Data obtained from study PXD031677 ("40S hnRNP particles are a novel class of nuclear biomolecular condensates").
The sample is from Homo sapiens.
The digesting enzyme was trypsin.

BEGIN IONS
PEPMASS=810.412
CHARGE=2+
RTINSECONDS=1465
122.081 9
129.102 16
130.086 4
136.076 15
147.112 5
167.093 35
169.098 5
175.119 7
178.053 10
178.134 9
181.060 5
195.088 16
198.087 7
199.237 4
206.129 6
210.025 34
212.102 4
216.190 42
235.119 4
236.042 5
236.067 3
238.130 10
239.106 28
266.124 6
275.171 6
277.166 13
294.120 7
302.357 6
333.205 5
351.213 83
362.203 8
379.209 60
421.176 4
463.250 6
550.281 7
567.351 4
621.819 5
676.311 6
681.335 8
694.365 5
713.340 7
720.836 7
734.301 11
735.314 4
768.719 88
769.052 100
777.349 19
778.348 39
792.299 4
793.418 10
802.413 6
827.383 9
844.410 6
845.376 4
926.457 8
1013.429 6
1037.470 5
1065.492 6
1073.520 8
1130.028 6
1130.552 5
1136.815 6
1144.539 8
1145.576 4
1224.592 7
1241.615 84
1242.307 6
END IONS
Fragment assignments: y1-H2O (129.102), y1-NH3 (130.086), imm Y (136.076), y1 (147.112), AGH internal (266.124), y2 (275.171), a4 (351.213), y3 (362.203), b4 (379.209), y4 (463.250), y5 (550.281), b7 (694.365), y6 (713.340), y7 (827.383), y8 (926.457), y9 (1073.520), y11-NH3 (1224.592), y11 (1241.615)
Assignment: IAGHPAFVNYSTSQK
P(correct): 0.99
Could also be: n/a
Elemental formula: C73H110N20O22
Share of listed intensity explained: 35%
Bonds covered: 10 of 14
Protein: Heterogeneous nuclear ribonucleoprotein L (HNRNPL, P14866)
Organism: Homo sapiens
Cleavage: one end was not made by the enzyme